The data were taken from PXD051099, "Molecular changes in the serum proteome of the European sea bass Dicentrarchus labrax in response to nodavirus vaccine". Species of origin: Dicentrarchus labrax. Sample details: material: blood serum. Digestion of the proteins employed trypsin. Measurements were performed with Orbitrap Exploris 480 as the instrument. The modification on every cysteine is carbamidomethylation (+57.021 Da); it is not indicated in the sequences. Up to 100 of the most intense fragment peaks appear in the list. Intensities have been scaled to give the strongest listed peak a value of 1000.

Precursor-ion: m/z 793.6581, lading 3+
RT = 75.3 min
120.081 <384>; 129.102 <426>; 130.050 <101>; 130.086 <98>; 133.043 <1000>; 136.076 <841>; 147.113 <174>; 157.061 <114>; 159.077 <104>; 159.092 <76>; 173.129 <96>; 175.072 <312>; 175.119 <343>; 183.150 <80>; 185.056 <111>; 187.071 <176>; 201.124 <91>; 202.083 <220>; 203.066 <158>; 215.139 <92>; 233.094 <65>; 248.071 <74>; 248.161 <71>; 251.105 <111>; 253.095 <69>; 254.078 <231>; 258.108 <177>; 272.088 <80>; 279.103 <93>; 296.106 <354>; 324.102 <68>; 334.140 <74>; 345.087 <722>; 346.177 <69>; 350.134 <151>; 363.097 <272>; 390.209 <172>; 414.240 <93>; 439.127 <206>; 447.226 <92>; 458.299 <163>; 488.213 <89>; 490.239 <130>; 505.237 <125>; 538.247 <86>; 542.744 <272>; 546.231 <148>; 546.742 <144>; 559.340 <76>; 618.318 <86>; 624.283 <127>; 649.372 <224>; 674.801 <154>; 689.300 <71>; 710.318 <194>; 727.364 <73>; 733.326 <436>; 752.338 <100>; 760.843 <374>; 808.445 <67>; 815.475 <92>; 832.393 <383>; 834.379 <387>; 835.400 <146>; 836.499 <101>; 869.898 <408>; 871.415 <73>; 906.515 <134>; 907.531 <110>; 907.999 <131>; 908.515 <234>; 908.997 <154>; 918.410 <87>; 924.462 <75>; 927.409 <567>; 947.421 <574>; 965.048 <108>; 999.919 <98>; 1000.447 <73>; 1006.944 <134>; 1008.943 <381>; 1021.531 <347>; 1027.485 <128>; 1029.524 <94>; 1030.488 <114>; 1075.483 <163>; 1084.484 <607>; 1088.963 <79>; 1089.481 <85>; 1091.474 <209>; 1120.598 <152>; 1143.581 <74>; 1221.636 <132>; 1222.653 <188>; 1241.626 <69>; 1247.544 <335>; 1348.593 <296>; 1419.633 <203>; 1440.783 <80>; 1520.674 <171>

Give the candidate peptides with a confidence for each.
DSCYDAFTATYHDVGGEWER (confidence 0.99)

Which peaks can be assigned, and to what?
[(175.119, "y1"), (490.239, "y3"), (733.326, "y6"), (832.393, "y7"), (947.421, "y8"), (1084.484, "y9"), (542.744, "y9^2"), (1247.544, "y10"), (624.283, "y10^2"), (1348.593, "y11"), (674.801, "y11^2"), (1419.633, "y12"), (710.318, "y12^2"), (1520.674, "y13"), (760.843, "y13^2"), (834.379, "y14^2"), (869.898, "y15^2"), (927.409, "y16^2"), (1008.943, "y17^2"), (1088.963, "y18^2"), (203.066, "b2"), (363.097, "b3"), (752.338, "y13-NH3^2"), (918.410, "y16-H2O^2"), (185.056, "b2-H2O"), (345.087, "b3-H2O"), (175.072, "a2"), (159.077, "int(DA-CO)"), (187.071, "int(DA)"), (248.071, "int(SC)"), (253.095, "int(HD)"), (296.106, "int(CY-CO)"), (324.102, "int(CY)"), (334.140, "int(DAF)"), (350.134, "int(YDA)"), (439.127, "int(CYD)"), (120.081, "imm(F)"), (133.043, "imm(C(cam))"), (136.076, "imm(Y)"), (159.092, "imm(W)")]